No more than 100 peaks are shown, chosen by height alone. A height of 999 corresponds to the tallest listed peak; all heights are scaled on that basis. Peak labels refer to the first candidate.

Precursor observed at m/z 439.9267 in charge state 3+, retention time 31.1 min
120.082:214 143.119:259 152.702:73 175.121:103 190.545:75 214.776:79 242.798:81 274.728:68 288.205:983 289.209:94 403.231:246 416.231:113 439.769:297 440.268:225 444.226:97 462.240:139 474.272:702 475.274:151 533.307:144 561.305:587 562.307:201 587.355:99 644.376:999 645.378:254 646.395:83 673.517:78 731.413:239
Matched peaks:
mz,ion
175.12,y(1)
288.21,y(2)
403.23,y(3)
474.27,y(4)
587.36,y(5)
644.38,y(6)
462.24,b(4)
561.31,b(5)
731.41,b(7)
444.23,b(4)-H2O
120.08,immonium F
289.21,y(2) iso1
475.27,y(4) iso1
562.31,b(5) iso1
645.38,y(6) iso1
Best match: KFADVLGIADIR, very strong
PTMs: none
Matched intensity: 76%
Backbone bonds with an ion: 8 of 11
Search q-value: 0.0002
Measured neutral mass: 1316.758 Da

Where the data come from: The digestion used trypsin. MS2 spectra: HCD, acquired on Orbitrap Exploris 480.